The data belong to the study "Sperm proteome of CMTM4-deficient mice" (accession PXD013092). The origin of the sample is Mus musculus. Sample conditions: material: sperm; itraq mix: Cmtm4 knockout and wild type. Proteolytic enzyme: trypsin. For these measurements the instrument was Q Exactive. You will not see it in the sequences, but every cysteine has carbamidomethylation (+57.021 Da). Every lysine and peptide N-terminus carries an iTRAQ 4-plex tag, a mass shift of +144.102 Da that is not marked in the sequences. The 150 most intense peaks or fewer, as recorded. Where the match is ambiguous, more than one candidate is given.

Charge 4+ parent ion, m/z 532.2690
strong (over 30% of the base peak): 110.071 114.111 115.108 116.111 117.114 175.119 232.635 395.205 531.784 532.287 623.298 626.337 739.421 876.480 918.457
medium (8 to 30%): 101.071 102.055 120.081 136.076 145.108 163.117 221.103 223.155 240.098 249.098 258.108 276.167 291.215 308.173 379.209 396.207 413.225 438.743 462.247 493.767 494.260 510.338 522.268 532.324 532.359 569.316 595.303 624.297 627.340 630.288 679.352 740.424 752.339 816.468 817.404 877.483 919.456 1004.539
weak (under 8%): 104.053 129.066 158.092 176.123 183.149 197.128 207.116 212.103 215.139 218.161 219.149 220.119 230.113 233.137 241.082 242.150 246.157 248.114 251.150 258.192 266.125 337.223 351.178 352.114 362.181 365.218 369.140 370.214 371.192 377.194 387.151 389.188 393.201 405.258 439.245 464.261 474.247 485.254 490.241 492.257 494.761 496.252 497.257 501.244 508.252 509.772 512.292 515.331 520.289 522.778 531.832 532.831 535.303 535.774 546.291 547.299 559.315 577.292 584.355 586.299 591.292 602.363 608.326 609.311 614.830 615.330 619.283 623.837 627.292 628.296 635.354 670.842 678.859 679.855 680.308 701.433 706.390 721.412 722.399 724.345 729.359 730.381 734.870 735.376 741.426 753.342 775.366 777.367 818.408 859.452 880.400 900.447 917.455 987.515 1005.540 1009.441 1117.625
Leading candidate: YSPMEQEIQHLGGVHTR
How sure: 99%
Also possible: none
Modified residues: only the fixed ones | Formula: C89[13C]3H144N27[15N]O28S | Calculated mass: 2125.0497 Da | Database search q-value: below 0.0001 | Neutral mass: 2125.047 Da
Matched peaks: 626.337 y6+, 395.205 b2+, 739.421 y7+, 117.114 reporter, 116.111 reporter, 623.298 b4+, 115.108 reporter, 114.111 reporter, 876.480 y8+, 110.071 imm. H, 175.119 y1+, 438.743 y8++, 102.055 imm. E, 627.340 y6+ iso1, 740.424 y7+ iso1, 240.098 EQ-H2O internal, 1004.539 y9+, 413.225 y3+, 494.260 y9-NH3++, 877.483 y8+ iso1, 752.339 b5+, 145.108 intact tag, 308.173 b1+, 595.303 a4+, 136.076 imm. Y, 569.316 y5+, 493.767 y9-H2O++, 276.167 y2+, 101.071 imm. Q, 258.108 EQ internal, 679.352 y12-NH3++, 396.207 b2+ iso1, 624.297 b4+ iso1, 379.209 IQH internal, 223.155 HL-CO internal, 251.150 HL internal, 369.140 EQE-H2O internal, 439.245 y8++ iso1, 104.053 imm. M, 609.311 y6-NH3+, 614.830 y11-H2O++, 377.194 b2-H2O+, 1005.540 y9+ iso1, 494.761 y9-NH3++ iso1, 987.515 y9-NH3+, 158.092 y1-NH3+, 753.342 b5+ iso1, 679.855 y12-NH3++ iso1, 370.214 y7++, 371.192 QEI internal, 678.859 y12-H2O++, 242.150 IQ internal, 623.837 y11++, 859.452 y8-NH3+, 608.326 y6-H2O+, 559.315 y10++, 266.125 QH internal, 464.261 a3+, 721.412 y7-H2O+, 722.399 y7-NH3+, 207.116 y3++, 512.292 y4+, 724.345 a5+, 1117.625 y10+, 492.257 b3+, 230.113 EQ-CO internal, 880.400 b6+, 615.330 y11-H2O++ iso1, 474.247 b3-H2O+, 176.123 y1+ iso1, 741.426 y7+ iso2, 1009.441 b7+, 387.151 EQE internal, 351.178 GGVH internal, 508.252 EIQH internal